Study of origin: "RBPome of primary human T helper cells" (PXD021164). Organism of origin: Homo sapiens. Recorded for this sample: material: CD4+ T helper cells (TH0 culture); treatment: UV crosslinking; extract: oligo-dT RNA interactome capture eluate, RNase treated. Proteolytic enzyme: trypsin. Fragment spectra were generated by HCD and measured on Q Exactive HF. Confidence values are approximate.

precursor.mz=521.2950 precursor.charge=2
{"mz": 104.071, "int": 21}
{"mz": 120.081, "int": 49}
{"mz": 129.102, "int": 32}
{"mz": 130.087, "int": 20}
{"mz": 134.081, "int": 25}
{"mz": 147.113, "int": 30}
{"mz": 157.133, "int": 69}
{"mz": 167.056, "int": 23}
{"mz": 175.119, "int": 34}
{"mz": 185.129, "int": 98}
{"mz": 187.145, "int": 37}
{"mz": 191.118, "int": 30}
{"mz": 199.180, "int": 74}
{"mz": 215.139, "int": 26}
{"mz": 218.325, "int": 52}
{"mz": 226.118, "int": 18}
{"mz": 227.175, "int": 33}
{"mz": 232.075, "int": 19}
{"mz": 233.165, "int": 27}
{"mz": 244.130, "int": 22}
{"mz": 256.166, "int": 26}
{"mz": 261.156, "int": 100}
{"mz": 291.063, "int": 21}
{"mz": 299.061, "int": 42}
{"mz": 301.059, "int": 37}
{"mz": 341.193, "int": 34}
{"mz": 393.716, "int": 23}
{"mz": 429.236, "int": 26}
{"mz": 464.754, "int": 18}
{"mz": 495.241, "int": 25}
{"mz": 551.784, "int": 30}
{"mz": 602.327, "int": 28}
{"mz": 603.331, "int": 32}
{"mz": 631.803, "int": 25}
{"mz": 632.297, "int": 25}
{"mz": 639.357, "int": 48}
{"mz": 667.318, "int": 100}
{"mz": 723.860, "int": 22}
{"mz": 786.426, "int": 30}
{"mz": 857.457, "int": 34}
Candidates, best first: {"LAAFGQLH[Carbamidomethyl]K": "fairly confident, 90%"}
Bonds covered: 6 of 8; From protein: Interleukin enhancer-binding factor 3 (ILF3, Q12906); Residues: 324-332; Protein's organism: Homo sapiens
Peak assignments:
  120.08 imm. F
  129.10 y1-H2O+
  130.09 y1-NH3+
  147.11 y1+
  157.13 a2+
  185.13 b2+
  256.17 b3+
  341.19 y2+
  393.72 y6++
  429.24 y7++
  464.75 y8++
  639.36 y5+
  786.43 y6+
  857.46 y7+